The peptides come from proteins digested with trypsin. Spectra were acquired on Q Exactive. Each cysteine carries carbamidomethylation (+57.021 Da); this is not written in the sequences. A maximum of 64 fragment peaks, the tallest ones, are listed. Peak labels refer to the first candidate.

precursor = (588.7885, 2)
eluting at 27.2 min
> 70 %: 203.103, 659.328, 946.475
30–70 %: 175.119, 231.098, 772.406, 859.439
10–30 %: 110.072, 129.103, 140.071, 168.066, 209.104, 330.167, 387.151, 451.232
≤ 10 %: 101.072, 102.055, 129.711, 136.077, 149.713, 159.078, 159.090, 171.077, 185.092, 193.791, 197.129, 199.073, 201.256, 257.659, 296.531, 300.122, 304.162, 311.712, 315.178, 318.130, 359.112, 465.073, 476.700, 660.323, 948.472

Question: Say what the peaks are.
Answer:
102.055 imm. E
110.072 imm. H
175.119 y1
203.103 a2
209.104 int AH
231.098 b2
300.122 b3-18
304.162 y2
318.130 b3
330.167 y5(2+)
387.151 b4-18
451.232 y3
659.328 y5
772.406 y6
859.439 y7
946.475 y8

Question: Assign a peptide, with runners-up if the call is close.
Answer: TESSIAHFER - 0.99

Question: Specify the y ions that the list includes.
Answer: y1, y2, y3, y5, y6, y7 and y8.

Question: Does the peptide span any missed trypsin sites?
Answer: The peptide contains none.

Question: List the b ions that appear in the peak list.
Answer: b2 and b3.